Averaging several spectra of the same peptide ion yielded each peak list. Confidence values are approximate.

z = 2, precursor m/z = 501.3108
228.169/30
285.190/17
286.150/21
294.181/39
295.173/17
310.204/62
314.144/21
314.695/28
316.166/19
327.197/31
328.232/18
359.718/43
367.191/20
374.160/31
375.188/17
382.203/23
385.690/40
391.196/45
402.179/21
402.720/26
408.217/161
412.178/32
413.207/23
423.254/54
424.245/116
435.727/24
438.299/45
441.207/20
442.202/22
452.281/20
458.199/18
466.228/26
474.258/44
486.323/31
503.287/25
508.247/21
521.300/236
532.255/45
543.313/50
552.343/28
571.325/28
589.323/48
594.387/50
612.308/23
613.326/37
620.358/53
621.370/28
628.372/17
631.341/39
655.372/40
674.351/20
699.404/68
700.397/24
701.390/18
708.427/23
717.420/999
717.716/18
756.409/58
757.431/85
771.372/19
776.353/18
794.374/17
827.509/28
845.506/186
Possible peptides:
1. GVKPVINFK (0.99)
Explained intensity: 64%
Bond coverage: 6 of 8
Order not fixed by the main ion series: G1-V2, F8-K9
Ion assignments:
228.17 → int VK
285.19 → b3
294.18 → y2
310.20 → int PVI
327.20 → int VIN
391.20 → y3-NH3
408.22 → y3
423.25 → y7²⁺
424.25 → int PVIN
438.30 → int KPVI
474.26 → int VINF
503.29 → y4-H2O
521.30 → y4
594.39 → b6
620.36 → y5
621.37 → y5 iso1
700.40 → y6-NH3
701.39 → y6-NH3 iso1
708.43 → b7
717.42 → y6
845.51 → y7

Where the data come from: The sample was prepared from Zea mays. Tandem mass spectra were obtained by CID.